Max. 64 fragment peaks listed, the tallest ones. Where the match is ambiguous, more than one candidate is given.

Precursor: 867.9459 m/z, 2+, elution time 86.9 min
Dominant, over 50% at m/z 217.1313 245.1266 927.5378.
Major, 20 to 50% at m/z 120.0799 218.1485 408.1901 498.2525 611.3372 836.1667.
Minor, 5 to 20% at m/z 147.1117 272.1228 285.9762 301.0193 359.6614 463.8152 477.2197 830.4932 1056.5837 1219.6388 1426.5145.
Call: GDVPFYEPGITELVAK
Probability: 90%
Mods: none
Chemical formula: C81H123N17O25
Error: -6.0 ppm
Matched intensity: 53%
Bond coverage: 7 of 15
Source protein: UDP-glucose 6-dehydrogenase (udg, A0A0K2GIT0)
Species: Nitrospira moscoviensis
Observed mass: 1733.877 Da
Fragment matches: y_1 at 147.1117 | y_2 at 218.1485 | y_8 at 830.4932 | y_9 at 927.5378 | y_10 at 1056.5837 | y_11 at 1219.6388 | b_3 at 272.1228 | internal PFY at 408.1901 | internal PGITE at 498.2525 | internal PGITEL at 611.3372 | imm F at 120.0799

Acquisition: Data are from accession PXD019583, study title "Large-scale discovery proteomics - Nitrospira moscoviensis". Species: Nitrospira moscoviensis. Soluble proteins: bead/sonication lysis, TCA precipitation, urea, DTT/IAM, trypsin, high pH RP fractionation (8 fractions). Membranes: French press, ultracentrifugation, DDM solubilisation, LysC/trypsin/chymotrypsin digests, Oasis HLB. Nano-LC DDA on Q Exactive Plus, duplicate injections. Recorded for this sample: run type: fraction series; strain: M-1; genome: NZ_CP011801.1; material: cells; medium: NOB mineral salts medium with nitrite; setting: membrane bioreactor, steady state; extract: soluble protein fraction, high pH reversed-phase fractionated; fraction: high pH fraction 4. Digestion: trypsin.